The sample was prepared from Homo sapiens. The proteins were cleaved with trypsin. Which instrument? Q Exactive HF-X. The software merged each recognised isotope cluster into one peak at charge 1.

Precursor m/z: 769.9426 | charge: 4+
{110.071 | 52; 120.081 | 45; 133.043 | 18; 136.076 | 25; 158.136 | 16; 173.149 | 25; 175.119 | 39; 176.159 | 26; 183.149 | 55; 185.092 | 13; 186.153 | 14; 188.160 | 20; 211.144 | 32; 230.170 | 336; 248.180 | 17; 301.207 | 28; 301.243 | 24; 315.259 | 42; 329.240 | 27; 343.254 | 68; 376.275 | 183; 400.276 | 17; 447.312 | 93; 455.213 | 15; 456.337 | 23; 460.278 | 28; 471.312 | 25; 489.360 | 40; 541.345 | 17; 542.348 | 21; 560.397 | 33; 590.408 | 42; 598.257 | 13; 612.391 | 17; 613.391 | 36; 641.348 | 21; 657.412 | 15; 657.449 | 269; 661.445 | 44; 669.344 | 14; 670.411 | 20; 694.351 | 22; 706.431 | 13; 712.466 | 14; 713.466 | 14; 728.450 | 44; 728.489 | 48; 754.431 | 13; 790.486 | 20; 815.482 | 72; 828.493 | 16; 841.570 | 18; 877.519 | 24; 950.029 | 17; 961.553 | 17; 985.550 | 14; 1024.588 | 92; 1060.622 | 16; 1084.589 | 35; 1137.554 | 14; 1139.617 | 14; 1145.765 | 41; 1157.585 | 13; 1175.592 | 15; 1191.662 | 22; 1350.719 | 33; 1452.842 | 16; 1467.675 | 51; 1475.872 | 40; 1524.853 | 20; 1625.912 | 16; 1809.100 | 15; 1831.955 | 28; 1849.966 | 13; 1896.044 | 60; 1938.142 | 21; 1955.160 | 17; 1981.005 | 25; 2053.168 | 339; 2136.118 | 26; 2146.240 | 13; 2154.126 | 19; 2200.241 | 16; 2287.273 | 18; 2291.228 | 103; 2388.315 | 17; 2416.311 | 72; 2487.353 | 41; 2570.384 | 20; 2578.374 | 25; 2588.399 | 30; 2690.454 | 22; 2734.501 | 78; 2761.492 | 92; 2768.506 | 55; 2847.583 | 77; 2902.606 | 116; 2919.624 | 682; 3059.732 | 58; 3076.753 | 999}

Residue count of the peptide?
A total of 20 residues.

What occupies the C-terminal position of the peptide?
Lysine, symbol K.

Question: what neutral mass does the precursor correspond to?
3075.741 Da [(m/z − 1.00728) × 4].

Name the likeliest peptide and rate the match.
(tmt)-LGAAAGFNYK(tmt)K(tmt)EDFSEATLK(tmt)
Probability correct: 99%

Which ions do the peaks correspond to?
{"3076.753": "prec", "2053.168": "b13", "230.170": "tag ion", "376.275": "y1", "1024.588": "y7", "2734.501": "y19", "2416.311": "b16", "343.254": "b1", "120.081": "imm(F)", "661.445": "y4", "315.259": "a1", "590.408": "y3", "2487.353": "b17", "489.360": "y2", "613.391": "b5", "2588.399": "b18", "136.076": "imm(Y)", "471.312": "b3", "877.519": "y6", "542.348": "b4", "1938.142": "b12", "2570.384": "b18-H2O", "670.411": "b6", "790.486": "y5", "2287.273": "b15", "400.276": "b2", "2388.315": "a16", "1625.912": "y10", "2200.241": "b14", "1809.100": "b11", "1139.617": "y8", "2146.240": "y12"}

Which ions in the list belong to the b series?
b1, b2, b3, b4, b5, b6, b11, b12, b13, b14, b15, b16, b17 and b18.

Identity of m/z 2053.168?
m/z 2053.168 represents b13, namely the first 13 residues (LGAAAGFNYKKED), charge 1+.